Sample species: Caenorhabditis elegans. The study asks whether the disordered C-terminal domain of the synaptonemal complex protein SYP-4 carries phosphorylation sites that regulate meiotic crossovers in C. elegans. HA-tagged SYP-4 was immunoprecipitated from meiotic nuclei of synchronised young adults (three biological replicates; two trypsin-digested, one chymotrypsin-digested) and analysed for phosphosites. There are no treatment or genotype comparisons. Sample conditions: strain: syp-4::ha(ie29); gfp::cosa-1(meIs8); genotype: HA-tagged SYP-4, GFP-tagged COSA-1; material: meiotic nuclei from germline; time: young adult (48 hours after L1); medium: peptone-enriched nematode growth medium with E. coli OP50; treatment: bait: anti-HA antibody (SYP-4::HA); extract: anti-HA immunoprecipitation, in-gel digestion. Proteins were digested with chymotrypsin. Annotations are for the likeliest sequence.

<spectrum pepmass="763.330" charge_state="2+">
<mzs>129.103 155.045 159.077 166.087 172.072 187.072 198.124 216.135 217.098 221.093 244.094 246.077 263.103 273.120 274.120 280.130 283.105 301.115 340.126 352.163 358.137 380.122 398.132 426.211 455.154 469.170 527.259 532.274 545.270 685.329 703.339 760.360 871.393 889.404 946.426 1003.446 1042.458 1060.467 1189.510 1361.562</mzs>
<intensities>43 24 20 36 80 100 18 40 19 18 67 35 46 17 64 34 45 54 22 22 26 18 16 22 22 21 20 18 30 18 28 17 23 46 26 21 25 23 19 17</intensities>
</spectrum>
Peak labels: 166.087 (y1); 280.130 (y2); 172.072 (b2); 545.270 (b6); 703.339 (b8); 760.360 (b9); 889.404 (b10); 946.426 (b11); 1003.446 (b12); 1060.467 (b13); 1189.510 (b14); 263.103 (y2-NH3); 155.045 (b2-NH3); 426.211 (b5-H2O); 527.259 (b6-H2O); 685.329 (b8-H2O); 871.393 (b10-H2O); 1042.458 (b13-H2O); 159.077 (int. GT); 187.072 (int. GE); 198.124 (int. SK-H2O); 216.135 (int. SK); 244.094 (int. GEG); 283.105 (int. EGN-H2O); 301.115 (int. EGN); 358.137 (int. GEGN)
Leading candidate: GNSKGTSAGEGGGEGNF (99%)
Elemental formula: C60H92N20O27; Bonds covered: 11 of 16; Protein's organism: Caenorhabditis elegans; Measured neutral mass: 1524.645 Da; Order not fixed by the main ion series: G1-N2, S3-T6, S7-A8